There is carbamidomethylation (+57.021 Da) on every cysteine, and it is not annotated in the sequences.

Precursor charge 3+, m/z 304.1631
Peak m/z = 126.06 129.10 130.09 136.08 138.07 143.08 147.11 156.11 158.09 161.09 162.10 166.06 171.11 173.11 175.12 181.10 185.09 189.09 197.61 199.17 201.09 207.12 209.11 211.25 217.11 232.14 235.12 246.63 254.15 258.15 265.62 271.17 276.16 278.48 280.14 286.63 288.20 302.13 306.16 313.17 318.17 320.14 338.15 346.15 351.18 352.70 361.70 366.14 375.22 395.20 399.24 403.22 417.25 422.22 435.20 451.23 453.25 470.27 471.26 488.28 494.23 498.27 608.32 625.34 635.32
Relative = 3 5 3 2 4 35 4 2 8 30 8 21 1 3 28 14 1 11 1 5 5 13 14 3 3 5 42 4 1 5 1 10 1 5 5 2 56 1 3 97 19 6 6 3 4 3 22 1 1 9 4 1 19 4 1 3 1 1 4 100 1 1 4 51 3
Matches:
* STPHAELR [firm]
Mods: none
Theoretical neutral mass: 909.4668 Da
Mass error: +0.7 ppm
Matched intensity: 71%
Protein match: Proline iminopeptidase (pip, Q57F44)
Peak assignments:
m/z 175.12: y1
m/z 288.20: y2
m/z 417.25: y3
m/z 488.28: y4
m/z 625.34: y5
m/z 313.17: y5^2
m/z 361.70: y6^2
m/z 189.09: b2
m/z 494.23: b5
m/z 158.09: y1-NH3
m/z 399.24: y3-H2O
m/z 470.27: y4-H2O
m/z 471.26: y4-NH3
m/z 608.32: y5-NH3
m/z 352.70: y6-H2O^2
m/z 403.22: y7-H2O^2
m/z 161.09: a2
m/z 258.15: a3
m/z 201.09: internal AE
m/z 207.12: internal PH-CO
m/z 235.12: internal PH
m/z 306.16: internal PHA
m/z 320.14: internal HAE-H2O
m/z 338.15: internal HAE
m/z 435.20: internal PHAE
m/z 451.23: internal HAEL
Probable second peptide in the scan: AAHAALVEK (3+, m/z 303.84): b2 143.08, y1 147.11, y2 276.16, b3 280.14, b4 351.18, y3 375.22, b5 422.22

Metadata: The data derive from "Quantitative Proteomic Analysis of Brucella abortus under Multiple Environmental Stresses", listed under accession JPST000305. The specimen is from Brucella abortus. Experimental condition: strain: 104-M; material: cells. The proteins had been digested by trypsin. Acquired on Q Exactive.